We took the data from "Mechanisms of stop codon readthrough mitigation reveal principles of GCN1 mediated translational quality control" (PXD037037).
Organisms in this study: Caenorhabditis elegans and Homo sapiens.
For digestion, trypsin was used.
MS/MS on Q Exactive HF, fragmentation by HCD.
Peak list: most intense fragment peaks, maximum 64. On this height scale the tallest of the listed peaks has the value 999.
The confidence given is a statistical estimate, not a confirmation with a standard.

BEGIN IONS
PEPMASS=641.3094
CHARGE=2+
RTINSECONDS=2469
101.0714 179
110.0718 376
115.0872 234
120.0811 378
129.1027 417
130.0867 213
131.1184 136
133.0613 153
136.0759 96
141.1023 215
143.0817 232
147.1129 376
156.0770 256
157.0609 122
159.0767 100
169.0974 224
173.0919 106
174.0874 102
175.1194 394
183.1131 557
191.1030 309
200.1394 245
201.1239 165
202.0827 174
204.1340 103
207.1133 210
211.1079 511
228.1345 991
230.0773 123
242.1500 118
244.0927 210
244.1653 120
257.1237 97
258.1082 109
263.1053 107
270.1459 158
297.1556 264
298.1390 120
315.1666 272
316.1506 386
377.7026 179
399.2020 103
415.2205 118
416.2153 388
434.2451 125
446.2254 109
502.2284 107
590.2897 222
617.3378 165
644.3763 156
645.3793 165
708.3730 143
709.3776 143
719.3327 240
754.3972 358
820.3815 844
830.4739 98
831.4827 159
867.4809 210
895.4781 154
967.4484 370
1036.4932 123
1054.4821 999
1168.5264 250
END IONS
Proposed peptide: LNSFTERDQTA, 0.99
Molecular formula: C53H84N16O21 | Monoisotopic mass: 1280.5997 Da | Precursor mass error: +3.5 ppm | Matched intensity: 41% | Protein match: Cytochrome b-c1 complex subunit 1, mitochondrial (ucr-1, P98080) | Protein positions: 110-120 | Termini: one end was not made by the enzyme
Assigned peaks: imm Q = 101.07 | imm F = 120.08 | y2-H2O = 173.09 | y2 = 191.10 | a2 = 200.14 | b2-NH3 = 211.11 | b2 = 228.13 | b3-H2O = 297.16 | b3-NH3 = 298.14 | b3 = 315.17 | int. TERD = 502.23 | y5 = 590.29 | y6 = 719.33 | y7 = 820.38 | y8 = 967.45 | y9 = 1054.48 | y10 = 1168.53